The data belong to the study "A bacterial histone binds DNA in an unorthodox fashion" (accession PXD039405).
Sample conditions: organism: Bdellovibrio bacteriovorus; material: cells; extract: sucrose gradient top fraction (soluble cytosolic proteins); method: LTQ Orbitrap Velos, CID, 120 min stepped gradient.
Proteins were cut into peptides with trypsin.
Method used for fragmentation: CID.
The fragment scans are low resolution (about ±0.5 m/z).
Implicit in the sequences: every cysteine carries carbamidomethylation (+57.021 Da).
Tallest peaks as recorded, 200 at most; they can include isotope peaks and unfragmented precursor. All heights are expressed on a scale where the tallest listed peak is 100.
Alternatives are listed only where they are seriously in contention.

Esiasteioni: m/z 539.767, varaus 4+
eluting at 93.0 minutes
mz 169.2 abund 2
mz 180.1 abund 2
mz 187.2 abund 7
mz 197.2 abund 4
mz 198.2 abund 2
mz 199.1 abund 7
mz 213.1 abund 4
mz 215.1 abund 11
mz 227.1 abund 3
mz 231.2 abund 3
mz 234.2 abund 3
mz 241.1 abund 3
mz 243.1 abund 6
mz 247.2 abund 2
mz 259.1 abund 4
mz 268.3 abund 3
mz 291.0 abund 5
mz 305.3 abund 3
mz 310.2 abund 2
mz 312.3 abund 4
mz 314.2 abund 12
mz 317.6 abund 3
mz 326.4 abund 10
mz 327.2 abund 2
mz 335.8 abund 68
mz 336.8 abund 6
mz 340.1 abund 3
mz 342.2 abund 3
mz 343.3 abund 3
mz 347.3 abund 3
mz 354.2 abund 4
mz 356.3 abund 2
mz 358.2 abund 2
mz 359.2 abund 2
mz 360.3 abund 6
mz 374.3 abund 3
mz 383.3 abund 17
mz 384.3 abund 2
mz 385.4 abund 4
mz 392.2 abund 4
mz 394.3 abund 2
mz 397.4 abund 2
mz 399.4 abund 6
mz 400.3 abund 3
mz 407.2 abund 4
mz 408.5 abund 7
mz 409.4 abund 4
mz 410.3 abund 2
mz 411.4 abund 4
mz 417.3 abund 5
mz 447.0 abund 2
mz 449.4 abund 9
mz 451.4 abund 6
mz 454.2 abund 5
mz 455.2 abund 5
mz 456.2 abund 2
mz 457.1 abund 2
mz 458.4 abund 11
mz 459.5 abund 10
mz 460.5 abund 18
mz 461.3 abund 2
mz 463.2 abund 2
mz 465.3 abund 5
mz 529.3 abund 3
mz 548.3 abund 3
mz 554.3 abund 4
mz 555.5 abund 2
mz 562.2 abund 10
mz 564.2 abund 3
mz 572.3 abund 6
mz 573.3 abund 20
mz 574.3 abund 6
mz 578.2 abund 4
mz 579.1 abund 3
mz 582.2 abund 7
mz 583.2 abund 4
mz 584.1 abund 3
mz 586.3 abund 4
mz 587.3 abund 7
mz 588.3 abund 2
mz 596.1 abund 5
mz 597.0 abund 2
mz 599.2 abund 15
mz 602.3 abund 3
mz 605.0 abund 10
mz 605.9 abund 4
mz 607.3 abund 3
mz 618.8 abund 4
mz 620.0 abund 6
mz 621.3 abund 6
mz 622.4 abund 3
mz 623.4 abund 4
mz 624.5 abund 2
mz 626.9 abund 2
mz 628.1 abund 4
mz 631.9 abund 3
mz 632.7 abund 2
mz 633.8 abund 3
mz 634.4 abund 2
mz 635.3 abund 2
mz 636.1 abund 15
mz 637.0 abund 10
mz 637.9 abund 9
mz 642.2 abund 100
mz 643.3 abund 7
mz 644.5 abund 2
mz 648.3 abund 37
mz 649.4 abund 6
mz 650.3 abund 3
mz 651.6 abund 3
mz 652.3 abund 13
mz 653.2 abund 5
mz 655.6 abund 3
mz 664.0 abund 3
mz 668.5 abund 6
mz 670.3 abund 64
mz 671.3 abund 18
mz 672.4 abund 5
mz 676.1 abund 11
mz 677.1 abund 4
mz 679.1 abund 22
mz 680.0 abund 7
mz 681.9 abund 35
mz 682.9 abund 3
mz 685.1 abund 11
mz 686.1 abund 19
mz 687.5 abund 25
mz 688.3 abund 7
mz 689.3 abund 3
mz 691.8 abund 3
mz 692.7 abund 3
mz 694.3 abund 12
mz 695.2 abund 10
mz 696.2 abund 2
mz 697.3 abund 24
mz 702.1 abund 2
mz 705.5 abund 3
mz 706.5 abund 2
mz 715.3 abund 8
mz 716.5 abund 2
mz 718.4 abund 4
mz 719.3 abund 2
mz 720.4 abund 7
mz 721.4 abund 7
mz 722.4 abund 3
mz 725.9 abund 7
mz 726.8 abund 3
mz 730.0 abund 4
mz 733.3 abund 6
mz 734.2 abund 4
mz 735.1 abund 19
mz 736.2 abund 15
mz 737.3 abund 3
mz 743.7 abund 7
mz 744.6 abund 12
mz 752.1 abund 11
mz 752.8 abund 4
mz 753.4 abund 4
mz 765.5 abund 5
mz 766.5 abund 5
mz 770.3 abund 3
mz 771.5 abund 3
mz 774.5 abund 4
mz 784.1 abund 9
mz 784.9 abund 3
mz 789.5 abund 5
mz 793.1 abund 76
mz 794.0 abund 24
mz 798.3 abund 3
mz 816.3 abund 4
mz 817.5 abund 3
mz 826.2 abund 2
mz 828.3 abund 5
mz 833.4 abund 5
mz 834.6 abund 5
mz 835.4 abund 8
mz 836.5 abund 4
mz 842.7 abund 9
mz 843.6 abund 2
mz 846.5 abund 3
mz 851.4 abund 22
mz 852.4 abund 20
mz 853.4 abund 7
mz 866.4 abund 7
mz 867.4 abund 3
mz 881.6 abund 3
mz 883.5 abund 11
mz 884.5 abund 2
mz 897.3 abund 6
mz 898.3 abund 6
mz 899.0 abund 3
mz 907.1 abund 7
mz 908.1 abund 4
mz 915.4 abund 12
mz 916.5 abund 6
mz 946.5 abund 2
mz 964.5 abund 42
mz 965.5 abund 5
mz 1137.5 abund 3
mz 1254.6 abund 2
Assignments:
- y(2), 312.3
- y(5), 573.3
- y(6), 670.3
- y(6)^2, 335.8
- y(11)^2, 642.2
- y(13)^2, 744.6
- y(14)^2, 793.1
- y(15)^2, 842.7
- y(15)^3, 562.2
- y(16)^3, 605.0
- y(17)^3, 648.3
- y(18)^3, 681.9
- b(2), 215.1
- b(5), 572.3
- b(12)^2, 694.3
- y(5)+i, 574.3
- y(6)+i, 671.3
Putative peptide: LTEEVPGFHFETVPSSSHR (confidence 0.99)
Modifications: none; Intensity explained: 32%